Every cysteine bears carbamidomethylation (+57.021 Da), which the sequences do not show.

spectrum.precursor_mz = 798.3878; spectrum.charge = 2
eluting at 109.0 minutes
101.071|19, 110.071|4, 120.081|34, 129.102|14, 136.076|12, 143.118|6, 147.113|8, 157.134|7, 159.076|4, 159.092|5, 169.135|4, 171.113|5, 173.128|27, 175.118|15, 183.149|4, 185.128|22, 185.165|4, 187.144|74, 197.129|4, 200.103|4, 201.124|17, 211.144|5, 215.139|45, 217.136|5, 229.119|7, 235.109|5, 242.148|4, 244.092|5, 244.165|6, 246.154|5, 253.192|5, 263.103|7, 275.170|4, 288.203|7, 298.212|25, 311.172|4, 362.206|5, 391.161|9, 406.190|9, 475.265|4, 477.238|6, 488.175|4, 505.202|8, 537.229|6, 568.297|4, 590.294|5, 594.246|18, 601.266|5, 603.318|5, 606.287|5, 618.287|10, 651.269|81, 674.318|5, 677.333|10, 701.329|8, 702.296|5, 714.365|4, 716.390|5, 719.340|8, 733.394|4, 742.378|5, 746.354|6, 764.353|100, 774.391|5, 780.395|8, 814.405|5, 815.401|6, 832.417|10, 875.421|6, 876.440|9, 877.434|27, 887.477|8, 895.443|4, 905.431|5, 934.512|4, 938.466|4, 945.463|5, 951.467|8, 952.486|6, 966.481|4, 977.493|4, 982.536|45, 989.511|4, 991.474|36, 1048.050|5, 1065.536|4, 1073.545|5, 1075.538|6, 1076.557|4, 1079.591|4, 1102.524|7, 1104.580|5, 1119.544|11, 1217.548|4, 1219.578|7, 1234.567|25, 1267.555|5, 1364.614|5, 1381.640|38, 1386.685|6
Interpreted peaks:
m/z 175.118: y1
m/z 246.154: y2
m/z 406.190: y3
m/z 537.229: y4
m/z 594.246: y5
m/z 651.269: y6
m/z 764.353: y7
m/z 877.434: y8
m/z 991.474: y9
m/z 1119.544: y10
m/z 1234.567: y11
m/z 1381.640: y12
m/z 215.139: b2
m/z 362.206: b3
m/z 477.238: b4
m/z 719.340: b6
m/z 832.417: b7
m/z 1102.524: y10-NH3
m/z 1217.548: y11-NH3
m/z 1364.614: y12-NH3
m/z 197.129: b2-H2O
m/z 701.329: b6-H2O
m/z 702.296: b6-NH3
m/z 814.405: b7-H2O
m/z 815.401: b7-NH3
m/z 187.144: a2
m/z 143.118: internal LG-CO
m/z 171.113: internal LG
m/z 235.109: internal FD-CO
m/z 244.092: internal DQ
m/z 263.103: internal FD
m/z 391.161: internal FDQ
m/z 505.202: internal FDQN
m/z 101.071: imm. Q
m/z 120.081: imm. F
Best match: TIFDQNILGGMCAR (0.99)
Elemental formula: C67H110N20O21S2; Error: +0.9 ppm; Backbone bonds with an ion: 12 of 13; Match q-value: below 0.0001; Order not shown by the fragments: T1-I2

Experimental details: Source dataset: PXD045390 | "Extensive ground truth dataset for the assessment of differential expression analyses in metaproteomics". The proteins underwent trypsin digestion. Mass spectrometer: Orbitrap Exploris 480. Fragmentation method: HCD.